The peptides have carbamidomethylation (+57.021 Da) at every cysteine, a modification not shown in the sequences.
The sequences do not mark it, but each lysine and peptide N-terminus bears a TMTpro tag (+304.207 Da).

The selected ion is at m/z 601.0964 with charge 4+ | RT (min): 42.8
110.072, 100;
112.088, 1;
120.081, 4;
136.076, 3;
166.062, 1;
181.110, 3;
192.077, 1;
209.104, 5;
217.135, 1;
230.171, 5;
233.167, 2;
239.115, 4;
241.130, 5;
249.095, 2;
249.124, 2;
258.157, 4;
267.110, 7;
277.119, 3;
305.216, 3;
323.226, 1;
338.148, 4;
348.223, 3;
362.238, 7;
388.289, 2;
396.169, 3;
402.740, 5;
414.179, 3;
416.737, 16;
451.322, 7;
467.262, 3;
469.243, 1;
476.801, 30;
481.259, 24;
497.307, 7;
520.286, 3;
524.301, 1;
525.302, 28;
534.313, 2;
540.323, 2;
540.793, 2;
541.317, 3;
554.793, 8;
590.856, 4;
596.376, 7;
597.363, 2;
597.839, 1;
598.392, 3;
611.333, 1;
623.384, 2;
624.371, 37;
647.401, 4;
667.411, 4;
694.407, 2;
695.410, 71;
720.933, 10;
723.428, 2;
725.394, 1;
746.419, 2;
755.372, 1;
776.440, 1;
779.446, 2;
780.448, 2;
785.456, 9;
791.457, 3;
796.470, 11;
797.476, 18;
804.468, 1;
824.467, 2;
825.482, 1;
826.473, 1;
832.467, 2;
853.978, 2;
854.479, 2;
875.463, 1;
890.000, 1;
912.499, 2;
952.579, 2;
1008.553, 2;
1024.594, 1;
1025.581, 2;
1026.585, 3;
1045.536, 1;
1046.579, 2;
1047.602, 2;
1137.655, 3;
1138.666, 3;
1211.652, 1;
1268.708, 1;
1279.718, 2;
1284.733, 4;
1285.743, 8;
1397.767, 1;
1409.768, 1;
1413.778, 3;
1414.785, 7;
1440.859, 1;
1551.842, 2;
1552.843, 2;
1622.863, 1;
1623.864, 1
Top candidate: GYVAHEFILDTRPFK
Probability: 99%
Other possibilities: none found
Modified residues: only the fixed ones
Intensity explained: 73%
Cleavages seen: 13 of 14
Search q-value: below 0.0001
Protein's organism: Mus musculus
Precursor neutral mass: 2400.356 Da
Order not shown by the fragments: T11-R12
Annotation:
  110.072 immonium H
  695.410 b4
  624.371 b3
  476.801 y5^2
  525.302 b2
  481.259 b6^2
  416.737 b5^2
  720.933 y9^2
  785.456 y10^2
  554.793 b7^2
  451.322 y1
  497.307 a2
  362.238 b1
  267.110 internal-HE
  596.376 a3
  209.104 internal-AH
  590.856 y7^2
  647.401 y8^2
  120.081 immonium F
  338.148 internal-AHE
  667.411 a4
  258.157 internal-TR
  239.115 internal-HE-CO
  598.392 y2
  136.076 immonium Y
  305.216 intact tag
  396.169 internal-HEF-H2O
  414.179 internal-HEF
  181.110 internal-AH-CO
  348.223 y3^2
  277.119 internal-EF
  534.313 y6^2
  249.124 internal-EF-CO
  832.467 b5
  804.468 a5
  611.333 b8^2
  112.088 immonium R-NH3
  725.394 b10^2
  1440.859 y9

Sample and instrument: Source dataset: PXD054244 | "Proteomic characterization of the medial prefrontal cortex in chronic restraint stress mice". Sample from Mus musculus. Sample details: material: medial prefrontal cortex. The proteins underwent trypsin digestion. Source instrument: Orbitrap Fusion Lumos.